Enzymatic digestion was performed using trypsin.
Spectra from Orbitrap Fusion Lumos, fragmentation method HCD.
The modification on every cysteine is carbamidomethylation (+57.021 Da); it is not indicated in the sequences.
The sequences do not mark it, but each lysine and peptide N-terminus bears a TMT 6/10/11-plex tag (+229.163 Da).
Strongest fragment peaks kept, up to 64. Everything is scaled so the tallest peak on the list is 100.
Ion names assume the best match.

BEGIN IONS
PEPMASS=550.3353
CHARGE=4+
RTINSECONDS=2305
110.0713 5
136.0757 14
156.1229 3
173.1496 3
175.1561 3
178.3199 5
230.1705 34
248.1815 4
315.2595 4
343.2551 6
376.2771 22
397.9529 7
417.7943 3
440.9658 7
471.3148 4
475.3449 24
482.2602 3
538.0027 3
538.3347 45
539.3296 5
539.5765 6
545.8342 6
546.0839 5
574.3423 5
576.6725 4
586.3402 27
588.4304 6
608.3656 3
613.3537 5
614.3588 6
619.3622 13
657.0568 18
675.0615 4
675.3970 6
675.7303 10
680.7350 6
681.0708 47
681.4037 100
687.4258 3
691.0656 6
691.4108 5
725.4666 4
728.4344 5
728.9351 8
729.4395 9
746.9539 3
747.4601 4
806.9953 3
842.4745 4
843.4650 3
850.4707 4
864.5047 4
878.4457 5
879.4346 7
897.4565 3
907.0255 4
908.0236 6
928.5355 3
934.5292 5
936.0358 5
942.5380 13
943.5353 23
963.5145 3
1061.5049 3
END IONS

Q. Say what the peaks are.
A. y7+++ = 538.3347, cleaved tag = 230.1705, b3+ = 586.3402, y1+ = 376.2771, immonium Y = 136.0757, y9+++ = 619.3622, y4+++ = 397.9529, y5+++ = 440.9658, b1+ = 343.2551, parent-H2O++++ = 545.8342, parent-NH3++++ = 546.0839, b5+ = 878.4457, y8++ = 864.5047, y8+++ = 576.6725, a1+ = 315.2595, b2+ = 471.3148, y6++ = 725.4666, y3++ = 417.7943, y9++ = 928.5355, y7++ = 806.9953

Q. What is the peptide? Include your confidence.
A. LQDYEEKTKK, confident

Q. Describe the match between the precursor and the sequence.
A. Referenced to the computed m/z of 550.3355, the error is -0.4 ppm.

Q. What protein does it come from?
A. Ezrin (EZR, P15311), residues 351 to 360.

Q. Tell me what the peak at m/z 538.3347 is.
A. Identity of m/z 538.3347: y7+++ - the last 7 residues (YEEKTKK), charge 3+.

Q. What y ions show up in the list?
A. y1, y3, y4, y5, y6, y7, y8 and y9.